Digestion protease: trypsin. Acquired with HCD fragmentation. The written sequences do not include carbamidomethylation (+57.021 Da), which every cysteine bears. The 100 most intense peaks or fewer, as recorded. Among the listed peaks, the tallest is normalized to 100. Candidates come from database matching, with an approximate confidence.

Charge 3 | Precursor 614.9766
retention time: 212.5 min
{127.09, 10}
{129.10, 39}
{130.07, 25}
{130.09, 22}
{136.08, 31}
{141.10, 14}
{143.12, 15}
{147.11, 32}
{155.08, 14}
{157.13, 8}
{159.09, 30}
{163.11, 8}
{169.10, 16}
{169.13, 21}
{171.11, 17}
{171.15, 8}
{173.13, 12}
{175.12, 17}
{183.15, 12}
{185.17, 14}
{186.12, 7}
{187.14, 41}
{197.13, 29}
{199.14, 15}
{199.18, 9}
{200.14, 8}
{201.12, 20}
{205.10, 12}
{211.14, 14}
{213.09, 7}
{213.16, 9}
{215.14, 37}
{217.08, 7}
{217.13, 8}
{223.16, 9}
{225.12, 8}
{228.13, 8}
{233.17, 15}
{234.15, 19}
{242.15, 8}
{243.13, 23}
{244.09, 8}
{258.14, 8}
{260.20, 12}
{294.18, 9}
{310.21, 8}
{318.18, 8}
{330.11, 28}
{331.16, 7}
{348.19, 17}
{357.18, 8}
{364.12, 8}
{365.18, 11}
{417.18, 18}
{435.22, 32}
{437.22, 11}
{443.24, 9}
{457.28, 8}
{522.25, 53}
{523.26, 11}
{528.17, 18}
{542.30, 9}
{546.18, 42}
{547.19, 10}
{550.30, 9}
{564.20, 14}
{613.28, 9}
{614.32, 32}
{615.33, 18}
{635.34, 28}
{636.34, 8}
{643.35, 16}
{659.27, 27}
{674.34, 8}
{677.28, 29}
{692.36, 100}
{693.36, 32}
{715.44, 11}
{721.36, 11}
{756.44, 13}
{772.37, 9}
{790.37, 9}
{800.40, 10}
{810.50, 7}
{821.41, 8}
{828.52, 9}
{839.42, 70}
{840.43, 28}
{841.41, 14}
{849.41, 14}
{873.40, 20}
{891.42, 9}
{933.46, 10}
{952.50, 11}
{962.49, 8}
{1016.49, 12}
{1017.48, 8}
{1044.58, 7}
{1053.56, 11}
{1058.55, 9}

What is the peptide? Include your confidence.
- EAM(+15.99)TDIITLFGLSSNSK [99%]

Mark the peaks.
y(7) = 692.36, y(8) = 839.42, y(5) = 522.25, b(5)-H2O = 546.18, y(1)-H2O = 129.10, y(1) = 147.11, y(4) = 435.22, y(7) M+1 = 693.36, b(6) = 677.28, y(8) M+1 = 840.43, y(6) = 635.34, b(3)-H2O = 330.11, b(6)-H2O = 659.27, y(1)-NH3 = 130.09, b(8)-H2O = 873.40, y(2) = 234.15, y(3) = 348.19, b(5) = 564.20, y(10) = 1053.56, y(5) M+1 = 523.26, y(9) = 952.50, b(5)-H2O M+1 = 547.19, b(7) = 790.37, b(8) = 891.42, b(6)-CH4SO = 613.28, internal-GLS = 258.14, y(6) M+1 = 636.34, internal-LFG = 318.18, y(7)-H2O = 674.34, y(8)-H2O = 821.41, internal-M(+15.99)TD = 364.12, y(3)-NH3 = 331.16

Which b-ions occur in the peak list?
b5, b6, b7 and b8.